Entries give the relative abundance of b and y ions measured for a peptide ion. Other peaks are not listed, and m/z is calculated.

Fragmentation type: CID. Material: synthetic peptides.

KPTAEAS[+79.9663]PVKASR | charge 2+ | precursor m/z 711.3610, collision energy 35
[226.155, 170] "b2"
[262.151, 20] "y2"
[333.188, 80] "y3"
[398.240, 40] "b4"
[431.689, 10] "b8^2"
[461.283, 150] "y4"
[481.223, 10] "b9^2"
[512.745, 40] "y9^2"
[527.282, 70] "b5"
[545.271, 80] "b10^2"
[548.263, 40] "y10^2"
[560.352, 30] "y5"
[580.789, 70] "b11^2"
[598.320, 999] "b6"
[624.305, 20] "b12^2"
[647.314, 390] "y12^2"
[657.404, 539] "y6"
[765.318, 60] "b7"
[895.440, 140] "y8"
[961.439, 40] "b9"
[1024.482, 10] "y9"
[1089.534, 70] "b10"
[1095.519, 120] "y10"
[1160.571, 10] "b11"
[1196.567, 180] "y11"
[1247.603, 10] "b12"

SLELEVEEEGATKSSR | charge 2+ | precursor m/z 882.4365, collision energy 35
[262.151, 38] "y2"
[330.166, 128] "b3"
[349.183, 205] "y3"
[443.250, 64] "b4"
[477.278, 179] "y4"
[482.738, 38] "y9^2"
[547.260, 38] "y10^2"
[572.293, 166] "b5"
[578.326, 256] "y5"
[596.794, 141] "y11^2"
[649.363, 128] "y6"
[661.315, 128] "y12^2"
[671.361, 128] "b6"
[706.384, 858] "y7"
[708.349, 64] "b13^2"
[717.857, 295] "y13^2"
[751.865, 115] "b14^2"
[782.378, 577] "y14^2"
[795.381, 26] "b15^2"
[800.404, 154] "b7"
[835.427, 563] "y8"
[838.921, 154] "y15^2"
[929.446, 102] "b8"
[964.469, 563] "y9"
[1058.489, 141] "b9"
[1093.512, 999] "y10"
[1115.510, 51] "b10"
[1186.547, 64] "b11"
[1192.580, 743] "y11"
[1287.595, 77] "b12"
[1321.623, 333] "y12"
[1415.690, 26] "b13"
[1434.707, 128] "y13"
[1502.722, 77] "b14"
[1563.750, 26] "y14"
[1589.754, 64] "b15"

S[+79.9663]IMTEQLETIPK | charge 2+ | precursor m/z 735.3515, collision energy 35
[244.166, 999] "y2"
[281.090, 120] "b2"
[357.250, 270] "y3"
[412.130, 200] "b3"
[414.745, 110] "y7^2"
[458.297, 380] "y4"
[479.266, 10] "y8^2"
[513.178, 160] "b4"
[529.790, 60] "y9^2"
[587.340, 569] "y5"
[595.310, 230] "y10^2"
[642.220, 529] "b5"
[651.852, 120] "y11^2"
[700.424, 410] "y6"
[770.279, 50] "b6"
[828.483, 460] "y7"
[883.363, 60] "b7"
[957.525, 350] "y8"
[1012.406, 50] "b8"
[1058.573, 599] "y9"
[1113.453, 40] "b9"
[1189.613, 210] "y10"
[1226.537, 360] "b10"
[1323.590, 20] "b11"

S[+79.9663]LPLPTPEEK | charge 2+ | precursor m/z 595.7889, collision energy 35
[276.155, 30] "y2"
[281.090, 80] "b2"
[350.679, 20] "y6^2"
[378.142, 60] "b3"
[407.221, 10] "y7^2"
[455.748, 999] "y8^2"
[491.227, 120] "b4"
[502.251, 260] "y4"
[512.290, 10] "y9^2"
[588.279, 20] "b5"
[603.298, 20] "y5"
[689.327, 60] "b6"
[700.351, 549] "y6"
[813.435, 40] "y7"
[910.488, 330] "y8"
[915.422, 30] "b8"
[1044.465, 30] "b9"

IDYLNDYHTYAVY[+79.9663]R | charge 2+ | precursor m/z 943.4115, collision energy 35
[392.182, 100] "b3"
[418.149, 130] "y2"
[495.216, 10] "y7^2"
[505.266, 30] "b4"
[517.217, 130] "y3"
[568.256, 10] "b9^2"
[576.747, 50] "y8^2"
[588.254, 240] "y4"
[619.309, 30] "b5"
[634.261, 30] "y9^2"
[685.307, 20] "b11^2"
[691.282, 170] "y10^2"
[734.336, 100] "b6"
[734.841, 20] "b12^2"
[747.824, 210] "y11^2"
[751.317, 250] "y5"
[829.356, 999] "y12^2"
[852.365, 440] "y6"
[856.356, 80] "b13^2"
[886.869, 210] "y13^2"
[897.399, 110] "b7"
[989.424, 360] "y7"
[1034.458, 150] "b8"
[1135.505, 140] "b9"
[1152.487, 460] "y8"
[1267.514, 170] "y9"
[1298.569, 120] "b10"
[1369.606, 40] "b11"
[1381.557, 130] "y10"
[1468.674, 100] "b12"
[1494.641, 10] "y11"
[1711.704, 40] "b13"

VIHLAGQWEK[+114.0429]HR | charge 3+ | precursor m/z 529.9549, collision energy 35
[175.119, 19] "y1"
[213.160, 38] "b2"
[277.662, 38] "y3^2"
[312.178, 58] "y2"
[350.219, 173] "b3"
[360.214, 19] "b7^2"
[435.222, 77] "y5^2"
[453.253, 77] "b8^2"
[463.303, 96] "b4"
[517.775, 269] "b9^2"
[554.316, 77] "y3"
[563.281, 250] "y8^2"
[619.823, 538] "y9^2"
[638.844, 211] "b10^2"
[683.358, 58] "y4"
[688.353, 999] "y10^2"
[707.373, 58] "b11^2"
[719.420, 38] "b7"
[744.895, 19] "y11^2"
[869.438, 19] "y5"

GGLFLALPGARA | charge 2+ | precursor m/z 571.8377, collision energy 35
[228.134, 20] "b3"
[246.156, 20] "y2"
[317.193, 10] "y3"
[374.215, 30] "y4"
[375.203, 70] "b4"
[458.274, 70] "y9^2"
[471.267, 999] "y5"
[488.287, 280] "b5"
[514.816, 80] "y10^2"
[527.314, 150] "b11^2"
[543.327, 170] "y11^2"
[559.324, 300] "b6"
[584.352, 330] "y6"
[655.389, 410] "y7"
[672.408, 749] "b7"
[768.473, 150] "y8"
[769.461, 70] "b8"
[826.482, 20] "b9"
[897.519, 140] "b10"
[915.541, 30] "y9"

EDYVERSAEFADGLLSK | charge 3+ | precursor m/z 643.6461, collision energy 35
[234.145, 90] "y2"
[245.077, 30] "b2"
[347.229, 110] "y3"
[352.203, 20] "y7^2"
[408.140, 40] "b3"
[425.737, 350] "y8^2"
[460.313, 50] "y4"
[475.714, 80] "b8^2"
[490.258, 160] "y9^2"
[507.209, 40] "b4"
[517.334, 320] "y5"
[525.777, 60] "y10^2"
[540.236, 180] "b9^2"
[569.293, 30] "y11^2"
[613.770, 150] "b10^2"
[632.361, 999] "y6"
[703.398, 709] "y7"
[706.802, 70] "b12^2"
[711.865, 599] "y13^2"
[735.313, 20] "b13^2"
[761.399, 300] "y14^2"
[791.855, 80] "b14^2"
[792.352, 70] "b6"
[842.931, 420] "y15^2"
[848.397, 100] "b15^2"
[850.467, 549] "y8"
[879.384, 20] "b7"
[891.913, 60] "b16^2"
[900.444, 30] "y16^2"
[950.421, 60] "b8"
[979.509, 320] "y9"
[1050.547, 10] "y10"
[1079.464, 50] "b9"

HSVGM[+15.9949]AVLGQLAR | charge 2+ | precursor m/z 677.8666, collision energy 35
[225.098, 375] "b2"
[246.156, 42] "y2"
[324.167, 125] "b3"
[359.240, 125] "y3"
[381.188, 42] "b4"
[406.210, 333] "b8^2"
[487.299, 125] "y4"
[516.287, 83] "y10^2"
[528.224, 125] "b5"
[544.320, 749] "y5"
[555.292, 42] "b11^2"
[565.821, 42] "y11^2"
[590.811, 42] "b12^2"
[599.261, 166] "b6"
[609.337, 208] "y12^2"
[657.404, 791] "y6"
[698.329, 250] "b7"
[756.473, 375] "y7"
[811.413, 333] "b8"
[827.510, 500] "y8"
[868.435, 83] "b9"
[974.545, 125] "y9"
[996.493, 83] "b10"
[1031.567, 916] "y10"
[1109.577, 83] "b11"
[1130.635, 999] "y11"
[1180.614, 125] "b12"
[1217.667, 375] "y12"

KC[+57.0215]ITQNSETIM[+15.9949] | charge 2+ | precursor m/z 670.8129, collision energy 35
[279.137, 130] "y2"
[289.133, 20] "b2"
[380.185, 110] "y3"
[402.217, 180] "b3"
[503.265, 110] "b4"
[509.228, 60] "y4"
[531.748, 70] "b9^2"
[588.290, 90] "b10^2"
[596.260, 130] "y5"
[631.323, 190] "b5"
[710.303, 150] "y6"
[745.366, 130] "b6"
[832.398, 100] "b7"
[838.361, 110] "y7"
[939.409, 280] "y8"
[961.441, 330] "b8"
[1052.493, 30] "y9"
[1062.488, 290] "b9"
[1175.573, 999] "b10"